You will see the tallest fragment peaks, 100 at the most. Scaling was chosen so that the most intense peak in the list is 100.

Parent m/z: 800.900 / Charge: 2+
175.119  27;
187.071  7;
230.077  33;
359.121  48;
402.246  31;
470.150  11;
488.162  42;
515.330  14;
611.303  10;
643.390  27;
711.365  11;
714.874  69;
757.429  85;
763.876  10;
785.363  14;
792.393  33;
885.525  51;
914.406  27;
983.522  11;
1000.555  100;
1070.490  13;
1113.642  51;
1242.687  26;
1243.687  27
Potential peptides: {"[Carbamidomethyl]-DGEEIDKNQINIR": "fairly high"}
Modifications: carbamidomethylation on the N-terminus
Molecular formula: C65H109N21O26
Monoisotopic mass: 1599.7853 Da
Bonds covered: 11 of 12
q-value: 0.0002
Precursor neutral mass: 1599.785 Da
Ion assignments: 175.119 [y1], 187.071 [internal GE], 230.077 [b2], 359.121 [b3], 402.246 [y3], 470.150 [b4-H2O], 488.162 [b4], 515.330 [y4], 643.390 [y5], 714.874 [y12²⁺], 757.429 [y6], 792.393 [precursor-NH3²⁺], 885.525 [y7], 983.522 [y8-NH3], 1000.555 [y8], 1113.642 [y9], 1242.687 [y10], 1243.687 [y10 M+1]

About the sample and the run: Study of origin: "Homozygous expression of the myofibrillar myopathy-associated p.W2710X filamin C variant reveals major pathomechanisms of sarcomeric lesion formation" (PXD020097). Sampled organism(s): Mus musculus. Sample conditions: material: soleus muscle fiber sarcoplasm, laser-microdissected; extract: tryptic digest. The peptides come from proteins digested with trypsin. Analysis was carried out on Q Exactive.